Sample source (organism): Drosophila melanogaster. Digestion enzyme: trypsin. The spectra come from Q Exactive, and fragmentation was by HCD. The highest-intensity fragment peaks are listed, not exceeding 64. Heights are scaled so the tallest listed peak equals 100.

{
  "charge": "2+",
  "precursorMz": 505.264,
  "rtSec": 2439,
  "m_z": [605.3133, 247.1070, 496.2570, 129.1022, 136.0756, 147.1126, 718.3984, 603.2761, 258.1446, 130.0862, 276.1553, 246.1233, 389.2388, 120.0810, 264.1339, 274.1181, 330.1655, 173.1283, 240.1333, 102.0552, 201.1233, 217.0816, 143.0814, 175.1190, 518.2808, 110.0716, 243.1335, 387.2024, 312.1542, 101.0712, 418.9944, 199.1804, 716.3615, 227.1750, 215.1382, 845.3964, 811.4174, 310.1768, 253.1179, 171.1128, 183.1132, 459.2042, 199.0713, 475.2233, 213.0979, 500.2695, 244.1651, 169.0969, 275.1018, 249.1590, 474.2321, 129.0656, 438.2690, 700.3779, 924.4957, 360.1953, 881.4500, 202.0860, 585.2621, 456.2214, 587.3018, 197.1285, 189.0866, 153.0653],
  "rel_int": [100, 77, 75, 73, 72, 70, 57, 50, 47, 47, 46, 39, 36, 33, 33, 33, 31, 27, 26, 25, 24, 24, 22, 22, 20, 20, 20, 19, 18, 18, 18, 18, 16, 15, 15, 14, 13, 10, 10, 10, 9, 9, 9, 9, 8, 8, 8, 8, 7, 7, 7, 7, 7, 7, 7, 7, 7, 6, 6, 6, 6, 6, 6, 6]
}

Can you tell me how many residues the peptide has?
Number of residues: 8.

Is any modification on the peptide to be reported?
None to report.

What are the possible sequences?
{"QYLSEIEK": "99%"}

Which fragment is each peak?
101.0712: a1
102.0552: imm(E)
129.1022: y1-H2O
130.0862: y1-NH3
136.0756: imm(Y)
147.1126: y1
173.1283: internal LS-CO
183.1132: internal LS-H2O
189.0866: internal SE-CO
199.0713: internal SE-H2O
201.1233: internal LS
215.1382: internal EI-CO
217.0816: internal SE
243.1335: internal EI
258.1446: y2-H2O
264.1339: a2
274.1181: b2-H2O
275.1018: b2-NH3
276.1553: y2
312.1542: internal LSE-H2O
330.1655: internal LSE
387.2024: b3-H2O
389.2388: y3
459.2042: internal SEIE
474.2321: b4-H2O
475.2233: b4-NH3
496.2570: precursor-H2O++
500.2695: y4-H2O
518.2808: y4
587.3018: y5-H2O
603.2761: b5-H2O
605.3133: y5
716.3615: b6-H2O
718.3984: y6
845.3964: b7-H2O